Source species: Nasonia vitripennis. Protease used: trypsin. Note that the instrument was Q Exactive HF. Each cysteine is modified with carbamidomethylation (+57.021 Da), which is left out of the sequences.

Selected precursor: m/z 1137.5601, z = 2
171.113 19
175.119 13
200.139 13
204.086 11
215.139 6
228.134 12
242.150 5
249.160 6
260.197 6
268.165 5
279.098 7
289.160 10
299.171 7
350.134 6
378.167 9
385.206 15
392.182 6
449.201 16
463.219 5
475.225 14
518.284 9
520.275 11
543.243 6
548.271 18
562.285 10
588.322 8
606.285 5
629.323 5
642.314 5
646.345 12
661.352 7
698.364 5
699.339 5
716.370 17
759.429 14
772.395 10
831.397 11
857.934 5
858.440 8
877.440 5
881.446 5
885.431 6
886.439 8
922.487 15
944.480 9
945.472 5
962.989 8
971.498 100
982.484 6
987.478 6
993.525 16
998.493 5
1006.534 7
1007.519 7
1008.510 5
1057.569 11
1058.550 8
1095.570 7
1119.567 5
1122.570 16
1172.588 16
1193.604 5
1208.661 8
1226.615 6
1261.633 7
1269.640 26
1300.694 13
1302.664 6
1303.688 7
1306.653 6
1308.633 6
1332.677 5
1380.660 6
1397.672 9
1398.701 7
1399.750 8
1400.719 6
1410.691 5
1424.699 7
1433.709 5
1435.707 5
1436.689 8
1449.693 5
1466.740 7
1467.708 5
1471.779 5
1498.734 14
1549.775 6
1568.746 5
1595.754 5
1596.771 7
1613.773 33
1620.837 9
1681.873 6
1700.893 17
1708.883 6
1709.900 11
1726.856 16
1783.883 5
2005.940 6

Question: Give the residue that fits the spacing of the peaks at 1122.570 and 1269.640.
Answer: The two peaks differ by 147.070; this matches phenylalanine (F), residue mass 147.068.

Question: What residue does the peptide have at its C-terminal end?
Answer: Lysine [K].

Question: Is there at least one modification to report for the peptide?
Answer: No modifications to list.

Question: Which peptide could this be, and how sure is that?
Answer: AVVDYIDTQFEAYLQEELK - 99%

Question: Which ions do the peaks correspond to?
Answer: 171.113 (b2), 260.197 (y2), 378.167 (int VDY), 385.206 (b4), 392.182 (int DYI), 518.284 (y4), 520.275 (a5), 548.271 (b5), 629.323 (y5-NH3), 646.345 (y5), 661.352 (b6), 699.339 (y11 2+), 759.429 (y6), 877.440 (b8), 922.487 (y7), 945.472 (y15 2+), 987.478 (b9-H2O), 993.525 (y8), 1122.570 (y9), 1269.640 (y10), 1380.660 (y11-NH3), 1397.672 (y11), 1498.734 (y12), 1595.754 (y13-H2O), 1596.771 (y13-NH3), 1613.773 (y13), 1726.856 (y14)

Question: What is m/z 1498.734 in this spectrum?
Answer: m/z 1498.734 is identified as y12, representing the last 12 residues (TQFEAYLQEELK), charge 1+.